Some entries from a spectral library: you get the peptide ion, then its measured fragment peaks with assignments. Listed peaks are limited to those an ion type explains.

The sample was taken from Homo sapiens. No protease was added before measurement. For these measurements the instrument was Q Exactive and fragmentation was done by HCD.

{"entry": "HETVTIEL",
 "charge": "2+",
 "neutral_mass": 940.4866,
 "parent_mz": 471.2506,
 "mass": [72.081,74.061,84.045,86.097,102.055,110.072,132.102,197.128,215.139,243.134,261.145,267.109,368.157,449.212,467.224,550.262,568.272,653.363,663.345,681.355,792.392,810.399],
 "intensity": [7,3,10,100,35,8,59,13,5,44,4,12,5,3,6,29,20,4,18,14,4,12],
 "ann": ["imm. V","imm. T","imm. E-H2O","imm. L/I","imm. E","imm. H","y1","internal TI-H2O","internal TI","y2-H2O","y2","b2","b3","b4-H2O","b4","b5-H2O","b5","a6","b6-H2O","b6","b7-H2O","b7"]}
Estimated confidence: very strong, 99%

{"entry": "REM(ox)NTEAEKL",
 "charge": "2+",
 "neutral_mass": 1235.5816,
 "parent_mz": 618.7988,
 "mass": [86.097,102.055,132.102,260.197,460.273,586.797,648.273,713.315,777.312,784.354,848.355,913.404,949.398,977.399],
 "intensity": [20,11,7,45,7,77,6,6,25,11,32,28,7,100],
 "ann": ["imm. L/I","imm. E","y1","y2","y4","precursor-CH4SO++","b5","b6-CH4SO","b6","b7-CH4SO","b7","b8-CH4SO","a8","b8"]}
Estimated confidence: very strong, 99%

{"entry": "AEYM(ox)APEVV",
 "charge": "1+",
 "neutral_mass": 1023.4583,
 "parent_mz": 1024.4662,
 "mass": [136.076,326.171,364.151,382.142,397.208,443.250,493.176,511.185,514.288,518.225,554.229,564.209,582.223,808.317,907.385],
 "intensity": [9,41,17,21,15,100,12,39,30,25,27,11,56,9,20],
 "ann": ["imm. Y","internal PEV","b3","internal YM(ox)A","internal APEV","y4","b4-H2O","b4","y5","b5-CH4SO","a5","b5-H2O","b5","b7","b8"]}
Estimated confidence: very strong, 99%